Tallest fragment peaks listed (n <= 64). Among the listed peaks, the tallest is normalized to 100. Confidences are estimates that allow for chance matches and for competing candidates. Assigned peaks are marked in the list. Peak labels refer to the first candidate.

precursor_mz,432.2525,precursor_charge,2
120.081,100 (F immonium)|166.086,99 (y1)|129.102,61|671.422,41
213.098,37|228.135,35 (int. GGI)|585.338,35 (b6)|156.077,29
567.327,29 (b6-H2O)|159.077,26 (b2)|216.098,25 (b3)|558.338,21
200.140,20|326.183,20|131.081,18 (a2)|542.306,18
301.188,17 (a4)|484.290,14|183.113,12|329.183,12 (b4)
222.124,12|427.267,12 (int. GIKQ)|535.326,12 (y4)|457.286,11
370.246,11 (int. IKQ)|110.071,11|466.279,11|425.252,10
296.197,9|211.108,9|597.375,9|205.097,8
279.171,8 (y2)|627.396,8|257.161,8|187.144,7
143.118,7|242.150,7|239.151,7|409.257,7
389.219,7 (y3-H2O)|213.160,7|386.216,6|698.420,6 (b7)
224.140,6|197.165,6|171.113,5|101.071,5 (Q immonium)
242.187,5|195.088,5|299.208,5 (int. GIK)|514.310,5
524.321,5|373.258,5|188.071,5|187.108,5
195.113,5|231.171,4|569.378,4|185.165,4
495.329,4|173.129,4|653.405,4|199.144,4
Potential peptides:
* TGGIKQLF (0.98)
Mods: none | Monoisotopic mass: 862.4913 Da | Precursor mass error: -0.9 ppm | Intensity explained: 47% | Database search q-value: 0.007 | Source protein: Dihydrolipoyl dehydrogenase, mitochondrial (dld-1, O17953) | Protein's organism: Caenorhabditis elegans | Neutral mass: 862.490 Da | Residues the ladder does not order: T1-G2, K5-Q6

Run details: This sample is of Caenorhabditis elegans origin. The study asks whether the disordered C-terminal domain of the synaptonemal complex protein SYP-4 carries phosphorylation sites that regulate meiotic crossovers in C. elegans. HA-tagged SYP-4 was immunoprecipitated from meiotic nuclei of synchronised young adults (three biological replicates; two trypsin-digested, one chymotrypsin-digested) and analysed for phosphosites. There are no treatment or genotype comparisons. Sample details: strain: syp-4::ha(ie29); gfp::cosa-1(meIs8); genotype: HA-tagged SYP-4, GFP-tagged COSA-1; material: meiotic nuclei from germline; time: young adult (48 hours after L1); medium: peptone-enriched nematode growth medium with E. coli OP50; treatment: bait: anti-HA antibody (SYP-4::HA); extract: anti-HA immunoprecipitation, in-gel digestion. Digest: chymotrypsin.